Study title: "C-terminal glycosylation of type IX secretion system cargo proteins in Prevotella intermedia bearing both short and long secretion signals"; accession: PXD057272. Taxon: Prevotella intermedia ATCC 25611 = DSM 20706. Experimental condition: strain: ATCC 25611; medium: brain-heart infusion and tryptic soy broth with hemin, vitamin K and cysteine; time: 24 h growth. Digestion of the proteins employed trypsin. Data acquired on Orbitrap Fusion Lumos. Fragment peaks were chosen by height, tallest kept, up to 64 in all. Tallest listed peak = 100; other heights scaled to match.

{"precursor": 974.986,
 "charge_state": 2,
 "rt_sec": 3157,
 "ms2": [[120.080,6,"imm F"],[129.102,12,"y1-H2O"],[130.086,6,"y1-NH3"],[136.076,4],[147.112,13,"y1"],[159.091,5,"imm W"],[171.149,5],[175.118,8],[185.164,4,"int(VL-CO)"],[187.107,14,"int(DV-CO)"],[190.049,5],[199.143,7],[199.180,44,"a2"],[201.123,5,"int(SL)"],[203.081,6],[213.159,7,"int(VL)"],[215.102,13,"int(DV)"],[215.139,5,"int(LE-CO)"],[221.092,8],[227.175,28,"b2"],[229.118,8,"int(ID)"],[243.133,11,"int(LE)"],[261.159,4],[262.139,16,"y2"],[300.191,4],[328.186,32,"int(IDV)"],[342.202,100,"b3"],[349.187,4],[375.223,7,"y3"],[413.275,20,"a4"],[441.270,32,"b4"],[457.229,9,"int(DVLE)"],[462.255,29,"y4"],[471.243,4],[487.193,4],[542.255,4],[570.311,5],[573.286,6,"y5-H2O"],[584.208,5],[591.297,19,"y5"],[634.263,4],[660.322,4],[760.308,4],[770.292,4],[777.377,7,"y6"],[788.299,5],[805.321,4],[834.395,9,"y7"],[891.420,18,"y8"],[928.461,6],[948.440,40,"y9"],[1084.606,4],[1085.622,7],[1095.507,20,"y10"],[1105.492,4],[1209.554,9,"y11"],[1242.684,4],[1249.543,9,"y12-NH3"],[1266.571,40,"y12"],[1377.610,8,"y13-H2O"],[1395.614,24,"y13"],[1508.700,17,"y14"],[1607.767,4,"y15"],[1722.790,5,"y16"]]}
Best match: IIDVLEGNFGGGWESLDK (prob. 99%)
Elemental formula: C88H133N21O29
Explained intensity: 84%